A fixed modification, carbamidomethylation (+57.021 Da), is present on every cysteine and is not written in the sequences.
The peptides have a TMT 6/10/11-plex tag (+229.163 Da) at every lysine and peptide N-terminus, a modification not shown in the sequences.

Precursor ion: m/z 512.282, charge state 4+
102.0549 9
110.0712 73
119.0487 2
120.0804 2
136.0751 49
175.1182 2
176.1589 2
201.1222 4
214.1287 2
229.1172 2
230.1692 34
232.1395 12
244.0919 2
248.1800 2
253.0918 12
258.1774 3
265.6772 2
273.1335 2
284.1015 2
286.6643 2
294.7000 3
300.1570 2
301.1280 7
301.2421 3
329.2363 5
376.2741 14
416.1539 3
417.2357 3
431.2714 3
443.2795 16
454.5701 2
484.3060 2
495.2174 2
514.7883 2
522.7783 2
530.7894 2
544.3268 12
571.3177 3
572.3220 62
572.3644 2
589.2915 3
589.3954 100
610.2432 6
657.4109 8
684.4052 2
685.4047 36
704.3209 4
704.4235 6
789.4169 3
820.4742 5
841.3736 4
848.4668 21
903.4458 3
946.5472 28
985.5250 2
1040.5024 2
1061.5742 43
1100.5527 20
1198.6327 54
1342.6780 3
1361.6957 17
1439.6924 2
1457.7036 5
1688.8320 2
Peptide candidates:
* VNELYHDLQ(deam)DGRK (confidence 0.99)
PTMs: deamidation on Q9
Theoretical neutral mass: 2045.0947 Da
Intensity explained: 90%
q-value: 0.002
Species: Nematostella vectensis
Neutral mass: 2045.099 Da
Order not fixed by the main ion series: G11-R12
Fragment ions:
102.0549 9 imm(E)
110.0712 73 imm(H)
119.0487 2 ?
120.0804 2 ?
136.0751 49 imm(Y)
175.1182 2 ?
176.1589 2 ?
201.1222 4 int. DL-28
214.1287 2 int. GR
229.1172 2 int. DL
230.1692 34 tag ion
232.1395 12 ?
244.0919 2 int. NE
248.1800 2 ?
253.0918 12 int. HD
258.1774 3 y2-17^2
265.6772 2 ?
273.1335 2 int. YH-28
284.1015 2 ?
286.6643 2 ?
294.7000 3 ?
300.1570 2 ?
301.1280 7 int. YH
301.2421 3 a1
329.2363 5 b1
376.2741 14 y1
416.1539 3 int. YHD
417.2357 3 y5^2
431.2714 3 ?
443.2795 16 b2
454.5701 2 y9^3
484.3060 2 ?
495.2174 2 int. HDLQ(deam)
514.7883 2 ?
522.7783 2 y7-17^2
530.7894 2 ?
544.3268 12 a3
571.3177 3 ?
572.3220 62 b3
572.3644 2 y3-17
589.2915 3 ?
589.3954 100 y3
610.2432 6 ?
657.4109 8 a4
684.4052 2 ?
685.4047 36 b4
704.3209 4 ?
704.4235 6 y4
789.4169 3 ?
820.4742 5 a5
841.3736 4 ?
848.4668 21 b5
903.4458 3 ?
946.5472 28 y6
985.5250 2 b6
1040.5024 2 ?
1061.5742 43 y7
1100.5527 20 b7
1198.6327 54 y8
1342.6780 3 b9
1361.6957 17 y9
1439.6924 2 b10-18
1457.7036 5 b10
1688.8320 2 ?

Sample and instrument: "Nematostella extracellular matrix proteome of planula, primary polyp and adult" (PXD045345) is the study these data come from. Biological source: Nematostella vectensis. Sample conditions: material: decellularized mesoglea (extracellular matrix). Enzyme: trypsin. Acquired on Q Exactive.